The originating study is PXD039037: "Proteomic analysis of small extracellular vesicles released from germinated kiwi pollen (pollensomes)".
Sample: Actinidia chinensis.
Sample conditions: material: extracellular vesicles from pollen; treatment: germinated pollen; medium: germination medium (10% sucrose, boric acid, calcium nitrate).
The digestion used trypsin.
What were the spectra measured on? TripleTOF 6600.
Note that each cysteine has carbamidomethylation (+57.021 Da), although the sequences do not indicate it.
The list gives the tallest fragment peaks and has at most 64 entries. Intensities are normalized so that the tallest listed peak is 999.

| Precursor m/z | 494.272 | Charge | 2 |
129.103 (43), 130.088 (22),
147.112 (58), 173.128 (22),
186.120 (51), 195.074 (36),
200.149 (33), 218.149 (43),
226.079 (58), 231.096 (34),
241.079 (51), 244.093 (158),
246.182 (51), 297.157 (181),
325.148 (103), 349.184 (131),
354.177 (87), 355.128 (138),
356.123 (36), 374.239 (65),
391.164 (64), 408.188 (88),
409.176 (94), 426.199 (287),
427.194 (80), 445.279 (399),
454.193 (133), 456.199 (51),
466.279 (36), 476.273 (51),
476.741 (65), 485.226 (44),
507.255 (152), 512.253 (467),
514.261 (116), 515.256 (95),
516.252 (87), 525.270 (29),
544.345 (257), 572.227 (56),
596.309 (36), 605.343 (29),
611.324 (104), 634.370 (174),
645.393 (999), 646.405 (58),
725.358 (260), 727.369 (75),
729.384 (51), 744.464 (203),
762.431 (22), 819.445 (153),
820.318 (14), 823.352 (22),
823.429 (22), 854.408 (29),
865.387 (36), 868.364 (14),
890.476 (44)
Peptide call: ENVTVAQVK
Est. probability: 90%
Formula: C42H74N12O15; Calculated mass: 986.5397 Da; Explained intensity: 48%; Cleavages seen: 7 of 8; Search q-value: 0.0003; Order not shown by the fragments: E1-N2
Annotated peaks: y(1)-H2O = 129.103, y(1)-NH3 = 130.088, y(1) = 147.112, b(2)-H2O = 226.079, b(2) = 244.093, y(2) = 246.182, b(3)-H2O = 325.148, y(3) = 374.239, b(4)-H2O = 426.199, y(4) = 445.279, b(5)-H2O = 525.270, y(5) = 544.345, b(6)-H2O = 596.309, y(6) = 645.393, b(7)-NH3 = 725.358, y(7) = 744.464, b(8)-H2O = 823.429